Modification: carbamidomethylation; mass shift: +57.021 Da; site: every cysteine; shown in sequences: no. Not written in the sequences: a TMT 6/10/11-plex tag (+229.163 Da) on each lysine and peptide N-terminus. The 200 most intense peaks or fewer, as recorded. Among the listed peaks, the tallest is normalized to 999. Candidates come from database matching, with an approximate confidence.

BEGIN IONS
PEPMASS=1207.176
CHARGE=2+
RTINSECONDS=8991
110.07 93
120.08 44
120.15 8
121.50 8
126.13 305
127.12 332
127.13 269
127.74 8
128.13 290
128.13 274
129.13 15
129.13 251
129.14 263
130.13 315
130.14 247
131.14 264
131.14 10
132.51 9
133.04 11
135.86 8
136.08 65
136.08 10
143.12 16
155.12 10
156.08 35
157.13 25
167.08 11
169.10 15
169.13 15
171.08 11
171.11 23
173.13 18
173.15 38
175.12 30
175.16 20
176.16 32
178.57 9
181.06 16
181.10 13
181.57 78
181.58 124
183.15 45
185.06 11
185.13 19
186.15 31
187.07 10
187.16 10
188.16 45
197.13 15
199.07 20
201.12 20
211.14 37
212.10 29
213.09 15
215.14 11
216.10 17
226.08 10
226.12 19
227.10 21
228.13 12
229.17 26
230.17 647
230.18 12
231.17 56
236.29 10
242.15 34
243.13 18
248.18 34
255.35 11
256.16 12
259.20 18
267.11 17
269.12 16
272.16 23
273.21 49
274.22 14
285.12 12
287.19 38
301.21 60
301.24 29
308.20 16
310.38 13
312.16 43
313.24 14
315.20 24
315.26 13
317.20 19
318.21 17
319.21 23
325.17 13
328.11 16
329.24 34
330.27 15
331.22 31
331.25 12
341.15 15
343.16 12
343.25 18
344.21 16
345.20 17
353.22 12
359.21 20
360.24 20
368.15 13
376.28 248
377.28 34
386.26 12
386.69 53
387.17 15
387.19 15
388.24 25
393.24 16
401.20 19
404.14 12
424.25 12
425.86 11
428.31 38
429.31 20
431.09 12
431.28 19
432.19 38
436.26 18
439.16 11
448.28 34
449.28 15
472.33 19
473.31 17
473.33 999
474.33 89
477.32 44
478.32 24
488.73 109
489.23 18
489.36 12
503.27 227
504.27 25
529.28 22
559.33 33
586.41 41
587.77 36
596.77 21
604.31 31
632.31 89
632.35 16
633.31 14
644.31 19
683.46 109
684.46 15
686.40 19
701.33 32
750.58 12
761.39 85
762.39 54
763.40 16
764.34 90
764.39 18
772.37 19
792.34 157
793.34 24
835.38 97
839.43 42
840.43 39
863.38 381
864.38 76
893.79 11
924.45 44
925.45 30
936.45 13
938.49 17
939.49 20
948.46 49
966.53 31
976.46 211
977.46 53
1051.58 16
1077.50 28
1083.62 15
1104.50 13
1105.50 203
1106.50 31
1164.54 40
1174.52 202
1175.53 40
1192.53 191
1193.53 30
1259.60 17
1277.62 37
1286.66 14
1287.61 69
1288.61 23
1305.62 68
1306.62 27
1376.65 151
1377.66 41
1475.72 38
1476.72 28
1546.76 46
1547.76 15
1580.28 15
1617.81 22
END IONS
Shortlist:
- GTDECAIESIAVAAIPIPK, probability 99%
Formula: C101[13C]8H183N23[15N]2O33S
Share of listed intensity explained: 74%
Bond coverage: 18 of 18
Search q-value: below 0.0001
Protein: Dipeptidyl peptidase 1 (Ctsc, P97821)
Location: 443-461
Observed mass: 2412.337 Da
Identified fragments: 473.33 y2, 230.17 intact tag, 863.38 b6, 127.12 reporter, 130.13 reporter, 126.13 reporter, 128.13 reporter, 128.13 reporter, 127.13 reporter, 131.14 reporter, 129.14 reporter, 129.13 reporter, 376.28 y1, 130.14 reporter, 503.27 b3, 976.46 b7, 1105.50 b8, 1174.52 b9-H2O, 1192.53 b9, 792.34 b5, 1376.65 b11, 683.46 y4, 835.38 a6, 764.34 a5, 474.33 y2 iso1, 632.31 b4, 864.38 b6 iso1, 1287.61 b10-H2O, 1305.62 b10, 231.17 intact tag iso1, 977.46 b7 iso1, 948.46 a7, 1546.76 b13, 183.15 internal IP-CO, 1377.66 b11 iso1, 586.41 y3, 1175.53 b9-H2O iso1, 1164.54 a9, 1475.72 b12, 287.19 b1, 1277.62 a10, 211.14 internal IP, 377.28 y1 iso1, 242.15 internal AVA, 1106.50 b8 iso1, 604.31 a4, 1193.53 b9 iso1, 1077.50 a8, 1476.72 b12 iso1, 1306.62 b10 iso1, 388.24 b2, 504.27 b3 iso1, 157.13 internal AI-CO, 793.34 b5 iso1, 1288.61 b10-H2O iso1, 171.11 internal AV, 272.16 internal SIA, 1617.81 b14, 360.24 a2, 201.12 internal SI, 401.20 internal AIES, 185.13 internal AI, 259.20 a1, 243.13 internal IE, 173.13 internal SI-CO, 143.12 internal AV-CO, 308.20 internal PIP, 1547.76 b13 iso1, 129.13 reporter, 684.46 y4 iso1, 633.31 b4 iso1, 353.22 internal AAIP, 256.16 internal AAI, 215.14 internal IE-CO, 133.04 imm C(cam), 131.14 reporter

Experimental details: Organism of origin: Mus musculus. The sample: strain: C57BL/6J background; material: hippocampus; time: postnatal day 20; extract: total proteome (phospho-enrichment flow-through), high-pH reversed-phase fraction; tmt mix: 5 control and 5 Ndr1/2 double knockout hippocampi; fraction: high-pH fraction 4. Proteolysis was carried out with trypsin. The fragmentation method was HCD, and the measurements were made on Orbitrap Eclipse.